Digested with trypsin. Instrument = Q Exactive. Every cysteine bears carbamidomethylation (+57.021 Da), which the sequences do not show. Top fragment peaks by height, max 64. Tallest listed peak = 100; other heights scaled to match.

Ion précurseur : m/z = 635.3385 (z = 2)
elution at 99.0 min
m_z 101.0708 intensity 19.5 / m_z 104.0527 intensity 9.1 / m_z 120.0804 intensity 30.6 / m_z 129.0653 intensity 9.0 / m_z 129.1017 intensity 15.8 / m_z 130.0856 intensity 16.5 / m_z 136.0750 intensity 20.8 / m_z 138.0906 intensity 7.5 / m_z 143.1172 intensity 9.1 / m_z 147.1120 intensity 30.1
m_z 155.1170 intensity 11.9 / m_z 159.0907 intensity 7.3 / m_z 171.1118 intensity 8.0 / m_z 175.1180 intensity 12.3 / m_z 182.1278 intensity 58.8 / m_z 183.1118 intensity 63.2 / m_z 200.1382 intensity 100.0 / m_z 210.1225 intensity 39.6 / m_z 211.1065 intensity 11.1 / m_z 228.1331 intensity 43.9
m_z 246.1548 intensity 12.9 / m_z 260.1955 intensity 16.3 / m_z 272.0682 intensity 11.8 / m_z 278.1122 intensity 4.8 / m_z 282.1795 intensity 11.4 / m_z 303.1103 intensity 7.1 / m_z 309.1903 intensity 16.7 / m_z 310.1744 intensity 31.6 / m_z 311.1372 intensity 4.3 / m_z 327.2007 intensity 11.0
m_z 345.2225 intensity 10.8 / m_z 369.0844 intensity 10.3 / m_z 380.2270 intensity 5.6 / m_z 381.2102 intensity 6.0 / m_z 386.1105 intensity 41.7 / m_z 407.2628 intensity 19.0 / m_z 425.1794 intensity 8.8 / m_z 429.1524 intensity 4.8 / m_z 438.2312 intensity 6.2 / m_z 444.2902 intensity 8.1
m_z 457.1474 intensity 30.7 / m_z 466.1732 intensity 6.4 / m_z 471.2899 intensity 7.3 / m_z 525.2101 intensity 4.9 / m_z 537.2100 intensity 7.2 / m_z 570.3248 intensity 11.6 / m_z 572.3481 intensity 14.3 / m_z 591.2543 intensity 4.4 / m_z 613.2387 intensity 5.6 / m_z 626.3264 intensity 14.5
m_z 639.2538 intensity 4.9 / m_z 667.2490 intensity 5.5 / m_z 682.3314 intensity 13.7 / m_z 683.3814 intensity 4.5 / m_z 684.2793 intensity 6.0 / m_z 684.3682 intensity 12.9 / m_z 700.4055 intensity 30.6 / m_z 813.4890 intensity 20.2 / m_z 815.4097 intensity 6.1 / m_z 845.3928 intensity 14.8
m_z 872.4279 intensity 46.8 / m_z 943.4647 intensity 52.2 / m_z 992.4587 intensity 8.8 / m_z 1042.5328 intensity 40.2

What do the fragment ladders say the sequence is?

The precursor ion (m/z 635.3385, charge 2+) has a neutral mass of 1268.662 Da.

Beginning at water plus a proton (19.018), read the y ions from the C-terminus:
y1 147.1120: +128.0942 = K
y2 260.1955: +113.0835 = L/I
y3 407.2628: +147.0673 = F
y4 570.3248: +163.0620 = Y
y5 684.3682: +114.0434 = N
y6 815.4097: +131.0415 = M
y7 872.4279: +57.0182 = G
y8 943.4647: +71.0368 = A
y9 1042.5328: +99.0681 = V
From the final y ion to the whole peptide (MH+): 227.14 = a gap consistent with A + R, or L/I + N, or Q + V

The b ladder begins at 1.007 (a proton) and is read from the N-terminus:
b2 228.1331: +227.1258 = a gap consistent with A + R, or L/I + N, or Q + V
b3 327.2007: +99.0676 = V

From these steps alone: [227.1258 Da]VAGMNYFLK. Any L could be I.

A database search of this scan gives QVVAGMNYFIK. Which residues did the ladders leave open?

227.1258: QV, 227.127 by calculation
Whole peptide: calculated 1268.659 Da, measured 1268.662.

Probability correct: 99%
Annotation: 200.1382 a2; 943.4647 y8; 872.4279 y7; 228.1331 b2; 1042.5328 y9; 210.1225 b2-H2O; 310.1744 b3-NH3; 120.0804 immonium F; 147.1120 y1; 136.0750 immonium Y; 101.0708 a1; 407.2628 y3; 309.1903 b3-H2O; 130.0856 y1-NH3; 260.1955 y2; 129.1017 y1-H2O; 845.3928 b8-H2O; 626.3264 prec-H2O(2+); 682.3314 b7-H2O; 684.3682 y5; 570.3248 y4; 211.1065 b2-NH3; 327.2007 b3; 143.1172 internal VA-CO; 104.0527 immonium M; 129.0653 internal AG; 992.4587 b9-H2O; 425.1794 internal NYF; 171.1118 internal VA; 303.1103 internal GMN; 466.1732 internal GMNY; 438.2312 b5-NH3; 815.4097 y6; 381.2102 b4-NH3; 380.2270 b4-H2O; 278.1122 internal NY; 311.1372 internal YF